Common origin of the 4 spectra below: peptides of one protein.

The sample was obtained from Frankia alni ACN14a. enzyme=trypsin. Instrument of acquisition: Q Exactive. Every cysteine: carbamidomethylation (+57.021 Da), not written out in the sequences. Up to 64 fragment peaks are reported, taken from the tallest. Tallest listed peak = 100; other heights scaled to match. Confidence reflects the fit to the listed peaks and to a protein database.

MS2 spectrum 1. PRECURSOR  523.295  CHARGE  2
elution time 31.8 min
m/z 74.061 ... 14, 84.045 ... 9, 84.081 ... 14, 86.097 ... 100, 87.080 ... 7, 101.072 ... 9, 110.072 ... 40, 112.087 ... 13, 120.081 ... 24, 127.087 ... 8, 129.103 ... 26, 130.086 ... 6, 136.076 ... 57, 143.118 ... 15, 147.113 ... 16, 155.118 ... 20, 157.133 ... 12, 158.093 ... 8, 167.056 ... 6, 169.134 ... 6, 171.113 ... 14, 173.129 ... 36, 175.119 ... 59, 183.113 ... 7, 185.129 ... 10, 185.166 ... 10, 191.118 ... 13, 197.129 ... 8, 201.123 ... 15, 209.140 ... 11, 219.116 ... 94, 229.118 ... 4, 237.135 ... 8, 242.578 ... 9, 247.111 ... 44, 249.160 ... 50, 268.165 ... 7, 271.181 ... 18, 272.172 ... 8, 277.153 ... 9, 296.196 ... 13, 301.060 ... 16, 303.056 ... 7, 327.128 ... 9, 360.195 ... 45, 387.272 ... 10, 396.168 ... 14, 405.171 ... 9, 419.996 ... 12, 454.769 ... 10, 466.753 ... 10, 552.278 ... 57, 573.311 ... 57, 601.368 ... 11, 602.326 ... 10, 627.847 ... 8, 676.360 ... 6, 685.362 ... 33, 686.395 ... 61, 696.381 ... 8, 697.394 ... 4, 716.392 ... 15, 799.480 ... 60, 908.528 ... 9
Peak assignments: y1 +R (175.119); y5 (573.311); y6 +L (686.395); y7 +L (799.480); b2 +M(+15.99)V (247.111); b3 +L (360.195); y1-NH3 (158.093); b2-CH4SO (183.113); b3-CH4SO (296.196); a2 (219.116); imm(Q-NH3) (84.045); imm(L/I) (86.097); imm(Q) (101.072); imm(R-NH3) (112.087)
Proposed sequence: M(+15.99)VLLGQVNR [very high, 99%]

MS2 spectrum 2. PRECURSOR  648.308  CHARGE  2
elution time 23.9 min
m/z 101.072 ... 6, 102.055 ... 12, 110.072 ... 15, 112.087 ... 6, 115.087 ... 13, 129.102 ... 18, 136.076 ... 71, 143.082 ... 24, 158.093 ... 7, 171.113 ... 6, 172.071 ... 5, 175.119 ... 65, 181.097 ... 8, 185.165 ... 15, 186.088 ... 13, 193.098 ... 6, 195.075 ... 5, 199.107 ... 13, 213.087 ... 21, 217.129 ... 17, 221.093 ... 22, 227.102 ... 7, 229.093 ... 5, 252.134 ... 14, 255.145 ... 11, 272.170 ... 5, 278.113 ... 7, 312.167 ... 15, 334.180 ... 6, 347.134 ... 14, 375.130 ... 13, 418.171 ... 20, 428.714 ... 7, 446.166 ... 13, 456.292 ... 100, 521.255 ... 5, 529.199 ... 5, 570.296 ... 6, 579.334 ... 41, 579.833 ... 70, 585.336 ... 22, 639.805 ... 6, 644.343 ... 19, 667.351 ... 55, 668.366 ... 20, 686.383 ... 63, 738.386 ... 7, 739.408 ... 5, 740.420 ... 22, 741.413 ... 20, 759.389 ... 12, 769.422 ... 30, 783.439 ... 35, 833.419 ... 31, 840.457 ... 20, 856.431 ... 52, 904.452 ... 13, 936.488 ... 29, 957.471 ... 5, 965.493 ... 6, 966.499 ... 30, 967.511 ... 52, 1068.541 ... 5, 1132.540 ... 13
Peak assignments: y1 +R (175.119); y4 +PAL (456.292); y5 +E (585.336); y6 +T (686.383); y7 +M(+15.99) (833.419); y8 +A (904.452); y11 +GGN (1132.540); b2 +YG (221.093); b3 +G (278.113); y1-NH3 (158.093); y6-H2O (668.366); y7-CH4SO (769.422); y8-CH4SO (840.457); y11-CH4SO (1068.541); b4-NH3 (375.130); b5-NH3 (446.166); a2 (193.098); GGN internal (229.093); imm(E) (102.055); imm(R-NH3) (112.087); imm(Y) (136.076)
Proposed sequence: YGGNAM(+15.99)TEPALR [very high, 99%]

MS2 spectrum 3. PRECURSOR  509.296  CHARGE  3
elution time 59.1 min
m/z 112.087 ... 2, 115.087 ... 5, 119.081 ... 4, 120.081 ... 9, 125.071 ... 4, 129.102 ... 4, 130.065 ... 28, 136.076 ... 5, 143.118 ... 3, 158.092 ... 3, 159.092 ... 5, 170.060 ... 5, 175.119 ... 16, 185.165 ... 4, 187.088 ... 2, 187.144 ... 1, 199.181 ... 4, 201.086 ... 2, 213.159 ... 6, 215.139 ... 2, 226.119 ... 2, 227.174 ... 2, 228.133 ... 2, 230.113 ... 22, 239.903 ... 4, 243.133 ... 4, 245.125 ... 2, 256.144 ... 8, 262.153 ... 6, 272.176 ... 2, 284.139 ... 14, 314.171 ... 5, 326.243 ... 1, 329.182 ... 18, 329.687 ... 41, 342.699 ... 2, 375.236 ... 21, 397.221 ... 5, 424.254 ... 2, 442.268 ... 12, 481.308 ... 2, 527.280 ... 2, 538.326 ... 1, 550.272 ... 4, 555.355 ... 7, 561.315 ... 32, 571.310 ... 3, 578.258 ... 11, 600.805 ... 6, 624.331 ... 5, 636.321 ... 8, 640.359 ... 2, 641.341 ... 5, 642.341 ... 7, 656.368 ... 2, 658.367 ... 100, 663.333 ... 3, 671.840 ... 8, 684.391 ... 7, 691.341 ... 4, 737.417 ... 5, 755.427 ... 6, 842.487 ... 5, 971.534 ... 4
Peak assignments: y1 +R (175.119); y2 +S (262.153); y3 +L (375.236); y4 +W (561.315); y5 +P (658.367); y5^2+ (329.687); y7 +AL (842.487); y8 +E (971.534); b2 +TQ (230.113); b3 +V (329.182); b4 +L (442.268); b5 +I (555.355); b6 +E (684.391); b7 +A (755.427); y1-NH3 (158.092); y2-NH3 (245.125); y5-H2O (640.359); y5-NH3 (641.341); b4-H2O (424.254); b5-NH3 (538.326); b7-H2O (737.417); VL-CO internal (185.165); LI-CO internal (199.181); EA internal (201.086); VL internal (213.159); IE-CO internal (215.139); LI internal (227.174); QV internal (228.133); IE internal (243.133); PW-CO internal (256.144); PW internal (284.139); IEA internal (314.171); VLI internal (326.243); LPW internal (397.221); imm(R-NH3) (112.087); imm(W) (159.092)
Proposed sequence: TQVLIEALPWLSR [very high, 99%]

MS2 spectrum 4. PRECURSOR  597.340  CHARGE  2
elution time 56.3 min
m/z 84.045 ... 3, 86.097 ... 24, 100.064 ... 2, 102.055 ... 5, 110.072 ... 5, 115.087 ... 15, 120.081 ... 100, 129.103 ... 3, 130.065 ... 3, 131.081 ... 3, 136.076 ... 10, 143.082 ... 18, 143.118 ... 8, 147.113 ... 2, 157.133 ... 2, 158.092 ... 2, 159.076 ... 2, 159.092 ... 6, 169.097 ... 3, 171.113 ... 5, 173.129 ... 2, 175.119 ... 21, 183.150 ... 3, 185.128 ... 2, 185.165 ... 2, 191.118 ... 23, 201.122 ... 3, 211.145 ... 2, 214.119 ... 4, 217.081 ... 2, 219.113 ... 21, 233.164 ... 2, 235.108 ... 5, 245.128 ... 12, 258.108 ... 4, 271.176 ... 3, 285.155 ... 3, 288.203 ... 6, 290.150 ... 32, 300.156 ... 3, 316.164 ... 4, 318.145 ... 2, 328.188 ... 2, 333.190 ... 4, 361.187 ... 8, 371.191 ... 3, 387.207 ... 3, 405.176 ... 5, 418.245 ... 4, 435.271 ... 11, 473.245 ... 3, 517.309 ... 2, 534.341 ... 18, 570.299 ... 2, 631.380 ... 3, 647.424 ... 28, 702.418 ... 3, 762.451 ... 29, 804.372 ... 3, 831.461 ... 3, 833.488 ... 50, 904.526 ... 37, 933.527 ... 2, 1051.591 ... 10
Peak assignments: y1 +R (175.119); y2 +L (288.203); y3 +F (435.271); y4 +V (534.341); y5 +I (647.424); y6 +D (762.451); y7 +A (833.488); y8 +A (904.526); y9 +F (1051.591); b2 +AA (143.082); b3 +F (290.150); b4 +A (361.187); y1-NH3 (158.092); y2-NH3 (271.176); y3-NH3 (418.245); y4-NH3 (517.309); a2 (115.087); a4 (333.190); AF-CO internal (191.118); AF internal (219.113); AAD internal (258.108); ADI internal (300.156); DIV internal (328.188); AADI internal (371.191); FAAD internal (405.176); imm(L/I) (86.097); imm(F) (120.081)
Proposed sequence: AAFAADIVFLR [very high, 99%]

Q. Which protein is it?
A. Acetylglutamate kinase (argB, Q0RFA8).

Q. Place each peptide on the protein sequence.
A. TQVLIEALPWLSR (42-54), YGGNAMTEPALR (64-75), AAFAADIVFLR (76-86), MVLLGQVNR (132-140).

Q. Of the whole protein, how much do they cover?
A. Residue count: 45 covered of 343 total (13%).